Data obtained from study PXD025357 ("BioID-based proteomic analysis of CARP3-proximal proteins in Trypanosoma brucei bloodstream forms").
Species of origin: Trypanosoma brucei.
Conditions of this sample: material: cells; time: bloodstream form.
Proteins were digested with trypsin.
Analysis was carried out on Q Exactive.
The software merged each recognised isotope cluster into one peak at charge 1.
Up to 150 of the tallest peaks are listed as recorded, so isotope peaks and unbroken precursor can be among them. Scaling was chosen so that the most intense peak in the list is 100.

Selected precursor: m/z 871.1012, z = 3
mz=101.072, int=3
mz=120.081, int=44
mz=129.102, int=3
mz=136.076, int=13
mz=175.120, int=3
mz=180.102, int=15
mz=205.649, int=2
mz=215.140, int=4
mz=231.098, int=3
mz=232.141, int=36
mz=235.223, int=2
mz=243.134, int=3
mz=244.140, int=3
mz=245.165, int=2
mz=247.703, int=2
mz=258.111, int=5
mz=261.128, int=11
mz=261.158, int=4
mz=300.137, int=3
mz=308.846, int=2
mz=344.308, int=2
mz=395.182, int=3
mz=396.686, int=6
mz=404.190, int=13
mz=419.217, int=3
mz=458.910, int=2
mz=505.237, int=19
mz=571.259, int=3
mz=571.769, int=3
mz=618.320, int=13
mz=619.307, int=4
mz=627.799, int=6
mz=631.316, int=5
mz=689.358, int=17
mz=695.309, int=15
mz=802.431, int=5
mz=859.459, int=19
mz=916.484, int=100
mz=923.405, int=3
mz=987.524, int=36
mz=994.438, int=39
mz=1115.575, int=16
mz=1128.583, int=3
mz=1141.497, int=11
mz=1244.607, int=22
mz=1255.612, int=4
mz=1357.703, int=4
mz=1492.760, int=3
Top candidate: LM(+15.99)YEAAPMAFLIEQAGGLALTGDGR
Chance of being right: 0.99
Modified residues: oxidation on M2 | Theoretical neutral mass: 2610.2822 Da | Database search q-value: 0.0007 | Source protein: fructose-bisphosphatase (Tb09.211.0540, Q38EA4) | Position in protein: 280-304
Labelled peaks:
175.120  y1
232.141  y2
404.190  y4
505.237  y5
618.320  y6
689.358  y7
802.431  y8
859.459  y9
916.484  y10
987.524  y11
1115.575  y12
1244.607  y13
1357.703  y14
261.128  b2
695.309  b6
923.405  b8
994.438  b9
1141.497  b10
215.140  int. LT
243.134  int. IE
258.111  int. EQ
261.158  int. FL
300.137  int. APM
101.072  imm(Q)
120.081  imm(F)
136.076  imm(Y)